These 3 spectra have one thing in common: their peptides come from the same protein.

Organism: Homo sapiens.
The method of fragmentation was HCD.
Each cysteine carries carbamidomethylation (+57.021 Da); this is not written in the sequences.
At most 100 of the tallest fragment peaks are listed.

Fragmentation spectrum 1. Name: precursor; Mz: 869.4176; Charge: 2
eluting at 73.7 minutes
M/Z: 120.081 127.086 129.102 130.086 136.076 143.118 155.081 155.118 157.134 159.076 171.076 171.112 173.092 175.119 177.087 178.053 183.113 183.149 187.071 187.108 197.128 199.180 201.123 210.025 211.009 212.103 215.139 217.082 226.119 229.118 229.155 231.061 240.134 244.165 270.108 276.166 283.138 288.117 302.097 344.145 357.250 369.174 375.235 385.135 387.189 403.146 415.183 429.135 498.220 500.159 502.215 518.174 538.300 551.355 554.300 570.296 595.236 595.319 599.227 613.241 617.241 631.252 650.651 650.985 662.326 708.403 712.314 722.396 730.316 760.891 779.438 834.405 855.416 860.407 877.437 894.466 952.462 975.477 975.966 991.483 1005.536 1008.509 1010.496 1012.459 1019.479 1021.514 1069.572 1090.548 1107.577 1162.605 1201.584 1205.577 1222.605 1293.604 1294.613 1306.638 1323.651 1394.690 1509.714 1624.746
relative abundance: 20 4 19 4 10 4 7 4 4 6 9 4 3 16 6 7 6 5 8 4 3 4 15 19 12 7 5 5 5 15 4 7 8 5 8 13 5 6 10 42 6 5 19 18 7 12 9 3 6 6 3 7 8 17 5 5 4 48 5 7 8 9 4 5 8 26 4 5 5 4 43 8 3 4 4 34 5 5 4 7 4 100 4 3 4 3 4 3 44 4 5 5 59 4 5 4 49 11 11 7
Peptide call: IN[Deamidated]DATDVNDALGYVTR (0.99)
Ions assigned: imm(Y) at 136.076, internal-LG-28 at 143.118, internal-AT-18 at 155.081, internal-DA-28 at 159.076, internal-LG at 171.112, internal-AT at 173.092, y1 at 175.119, internal-DA at 187.071, a2 at 201.123, internal-TD at 217.082, b2 at 229.118, internal-N[Deamidated]D at 231.061, internal-DAT-18 at 270.108, y2 at 276.166, internal-DAT at 288.117, internal-N[Deamidated]DA at 302.097, b3 at 344.145, y3 at 375.235, a4 at 387.189, internal-N[Deamidated]DAT at 403.146, b4 at 415.183, b5-18 at 498.220, y4 at 538.300, y5 at 595.319, b6-18 at 613.241, b6 at 631.252, y12(2+) at 662.326, y6 at 708.403, b7-18 at 712.314, y7 at 779.438, p-18(2+) at 860.407, y8-17 at 877.437, y8 at 894.466, y9-17 at 991.483, y9 at 1008.509, y10-17 at 1090.548, y10 at 1107.577, y11-17 at 1205.577, y11 at 1222.605, y12 at 1323.651, y13 at 1394.690, y14 at 1509.714, y15 at 1624.746

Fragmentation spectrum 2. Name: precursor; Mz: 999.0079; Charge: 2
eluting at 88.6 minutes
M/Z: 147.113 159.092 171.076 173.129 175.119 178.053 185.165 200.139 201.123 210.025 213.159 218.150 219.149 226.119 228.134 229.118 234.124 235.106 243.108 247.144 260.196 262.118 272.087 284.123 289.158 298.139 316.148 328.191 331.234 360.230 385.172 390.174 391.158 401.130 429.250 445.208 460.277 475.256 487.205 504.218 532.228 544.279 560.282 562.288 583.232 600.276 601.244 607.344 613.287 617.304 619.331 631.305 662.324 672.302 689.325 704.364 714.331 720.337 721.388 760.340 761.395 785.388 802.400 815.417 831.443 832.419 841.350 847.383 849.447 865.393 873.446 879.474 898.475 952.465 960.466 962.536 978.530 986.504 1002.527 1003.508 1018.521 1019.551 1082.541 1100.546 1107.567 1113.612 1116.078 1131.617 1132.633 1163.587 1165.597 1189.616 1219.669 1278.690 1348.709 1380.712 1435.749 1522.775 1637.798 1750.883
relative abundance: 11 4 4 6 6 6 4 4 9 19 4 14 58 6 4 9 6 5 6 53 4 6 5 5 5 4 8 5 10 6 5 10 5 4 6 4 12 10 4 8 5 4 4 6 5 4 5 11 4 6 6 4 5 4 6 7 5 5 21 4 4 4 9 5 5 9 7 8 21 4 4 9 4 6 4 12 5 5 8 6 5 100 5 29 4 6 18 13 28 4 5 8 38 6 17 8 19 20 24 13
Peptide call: FVLDSSESIGLQNFEIAK (0.90)
Ions assigned: y1 at 147.113, internal-VL-28 at 185.165, y2-18 at 200.139, y2-17 at 201.123, internal-VL at 213.159, y2 at 218.150, a2 at 219.149, internal-LD at 229.118, internal-NF-28 at 234.124, internal-QN at 243.108, b2 at 247.144, internal-NF at 262.118, internal-LDS-18 at 298.139, internal-LDS at 316.148, y3 at 331.234, b3 at 360.230, internal-QNF at 390.174, y4 at 460.277, b4 at 475.256, b5-18 at 544.279, b5 at 562.288, y5 at 607.344, b6-18 at 631.305, y6-17 at 704.364, y6 at 721.388, y7-18 at 831.443, y7-17 at 832.419, b8-18 at 847.383, y7 at 849.447, b8 at 865.393, b9-18 at 960.466, y8 at 962.536, y9-17 at 1002.527, y9 at 1019.551, y10 at 1132.633, y11 at 1219.669, y12 at 1348.709, y13 at 1435.749, y14 at 1522.775, y15 at 1637.798, y16 at 1750.883

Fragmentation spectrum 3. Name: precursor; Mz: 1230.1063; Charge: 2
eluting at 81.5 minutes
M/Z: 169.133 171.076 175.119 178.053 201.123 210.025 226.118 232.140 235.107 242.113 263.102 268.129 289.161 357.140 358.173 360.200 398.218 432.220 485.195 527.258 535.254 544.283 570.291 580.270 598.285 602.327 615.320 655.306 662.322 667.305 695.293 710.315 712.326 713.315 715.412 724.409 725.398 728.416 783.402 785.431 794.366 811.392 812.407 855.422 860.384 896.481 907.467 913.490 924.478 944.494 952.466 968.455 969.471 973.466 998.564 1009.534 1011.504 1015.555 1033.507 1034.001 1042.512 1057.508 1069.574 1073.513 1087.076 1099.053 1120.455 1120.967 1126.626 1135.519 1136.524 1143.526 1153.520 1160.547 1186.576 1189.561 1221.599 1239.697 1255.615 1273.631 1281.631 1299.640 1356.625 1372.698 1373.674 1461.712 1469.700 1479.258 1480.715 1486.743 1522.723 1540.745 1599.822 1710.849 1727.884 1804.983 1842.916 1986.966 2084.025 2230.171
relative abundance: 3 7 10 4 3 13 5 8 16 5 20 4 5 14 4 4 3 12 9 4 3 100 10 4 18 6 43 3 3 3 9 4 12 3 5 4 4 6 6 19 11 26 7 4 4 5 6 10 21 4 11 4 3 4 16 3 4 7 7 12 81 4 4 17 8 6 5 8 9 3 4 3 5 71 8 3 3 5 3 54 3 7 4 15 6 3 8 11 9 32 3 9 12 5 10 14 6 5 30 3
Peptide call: DFIPGSDQLNVISCQGLAPSQGR (0.99)
Ions assigned: y1 at 175.119, internal-IS at 201.123, y2 at 232.140, a2 at 235.107, internal-PGS at 242.113, b2 at 263.102, internal-PGSD at 357.140, b3-18 at 358.173, y3 at 360.200, internal-PGSDQ at 485.195, y5-17 at 527.258, y5 at 544.283, internal-PGSDQL at 598.285, y6 at 615.320, y8 at 785.431, b8 at 860.384, y9 at 913.490, b9 at 973.466, y20-18(2+) at 1033.507, y20-17(2+) at 1034.001, y20(2+) at 1042.512, y10 at 1073.513, y21(2+) at 1099.053, y11-17 at 1143.526, y11 at 1160.547, b11 at 1186.576, p-17(2+) at 1221.599, y12-18 at 1255.615, y12 at 1273.631, y13 at 1372.698, y14 at 1486.743, y15 at 1599.822, y16-17 at 1710.849, y16 at 1727.884, y17 at 1842.916, y19 at 1986.966, y20 at 2084.025

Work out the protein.
Collagen alpha-1(VI) chain (COL6A1, P12109).

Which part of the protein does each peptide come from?
FVLDSSESIGLQNFEIAK (618-635), DFIPGSDQLNVISCQGLAPSQGR (761-783), INDATDVNDALGYVTR (910-925).

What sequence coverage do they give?
They account for 57 of the protein's 1028 residues (6%).